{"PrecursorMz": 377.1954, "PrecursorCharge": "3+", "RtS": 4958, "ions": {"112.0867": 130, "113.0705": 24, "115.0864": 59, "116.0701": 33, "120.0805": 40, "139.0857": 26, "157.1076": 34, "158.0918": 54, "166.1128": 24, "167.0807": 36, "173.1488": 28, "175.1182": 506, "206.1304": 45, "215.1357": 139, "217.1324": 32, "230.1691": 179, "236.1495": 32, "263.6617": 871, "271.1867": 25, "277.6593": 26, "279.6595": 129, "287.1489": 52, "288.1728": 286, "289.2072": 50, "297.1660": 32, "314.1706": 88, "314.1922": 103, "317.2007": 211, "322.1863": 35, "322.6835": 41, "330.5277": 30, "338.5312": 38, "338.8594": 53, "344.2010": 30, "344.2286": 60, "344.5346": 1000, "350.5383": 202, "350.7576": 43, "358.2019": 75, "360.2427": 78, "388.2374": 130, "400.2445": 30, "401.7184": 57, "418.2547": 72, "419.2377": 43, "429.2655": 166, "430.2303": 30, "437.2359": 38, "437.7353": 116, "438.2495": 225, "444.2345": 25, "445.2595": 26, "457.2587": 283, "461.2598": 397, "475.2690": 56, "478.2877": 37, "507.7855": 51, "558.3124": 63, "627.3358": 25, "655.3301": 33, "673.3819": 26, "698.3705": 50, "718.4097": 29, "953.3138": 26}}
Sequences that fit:
#1 [TMT6plex]-SAS[Phospho]PFRR	near certain, 99%
Modified residues: a TMT 6/10/11-plex tag on the N-terminus and phosphorylation on S3 | Share of listed intensity explained: 55% | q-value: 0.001 | Protein match: Flagellar associated protein (CHLRE_16g696050v5, A0A2K3CS70) | Observed mass: 1128.564 Da
Fragment ions:
ion	m/z
immonium R-NH3	112.0867
immonium F	120.0805
y1-H2O	157.1076
y1-NH3	158.0918
y2++	166.1128
y1	175.1182
cleaved tag	230.1691
y4-NH3++	279.6595
y4++	288.1728
a1	289.2072
y2-NH3	314.1922
b1	317.2007
y5-H3PO4++	322.6835
precursor-H3PO4+++	344.5346
y6-H3PO4++	358.2019
a2	360.2427
b2	388.2374
b3-H3PO4	457.2587
y3-NH3	461.2598
y3	478.2877
y4-NH3	558.3124

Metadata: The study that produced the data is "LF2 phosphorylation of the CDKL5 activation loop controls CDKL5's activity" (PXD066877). The origin of the sample is Chlamydomonas reinhardtii. Experimental condition: method: TMT 6-plex, Q Exactive Plus. Enzyme: trypsin. The spectra were recorded with HCD fragmentation.